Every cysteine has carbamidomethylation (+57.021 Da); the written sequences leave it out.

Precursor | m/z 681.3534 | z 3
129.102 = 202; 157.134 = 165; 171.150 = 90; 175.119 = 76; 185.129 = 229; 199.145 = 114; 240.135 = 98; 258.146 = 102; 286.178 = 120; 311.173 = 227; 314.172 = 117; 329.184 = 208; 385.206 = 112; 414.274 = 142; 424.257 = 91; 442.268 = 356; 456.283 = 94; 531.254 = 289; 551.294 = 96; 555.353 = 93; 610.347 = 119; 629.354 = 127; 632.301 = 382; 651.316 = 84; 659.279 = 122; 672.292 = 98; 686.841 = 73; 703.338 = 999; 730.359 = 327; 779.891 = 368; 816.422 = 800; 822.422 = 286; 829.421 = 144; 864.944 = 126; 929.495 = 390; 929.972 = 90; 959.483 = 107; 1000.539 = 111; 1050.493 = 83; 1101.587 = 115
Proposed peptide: LAEAVVSAEAAAHPDHGALGR (confidence 0.99)
Matched intensity: 33%
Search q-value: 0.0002
Peaks accounted for: y1 175.119, y6 610.347, y8 822.422, y9 959.483, y13^2 651.316, y14^2 686.841, y15^2 730.359, y16^2 779.891, y17^2 829.421, y18^2 864.944, b2 185.129, b3 314.172, b4 385.206, a2 157.134, a3 286.178, int VSA-H2O 240.135, int VSA 258.146

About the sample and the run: Proteins were proteolysed with trypsin. The measurements used LTQ Orbitrap Elite as the mass spectrometer and HCD for fragmentation.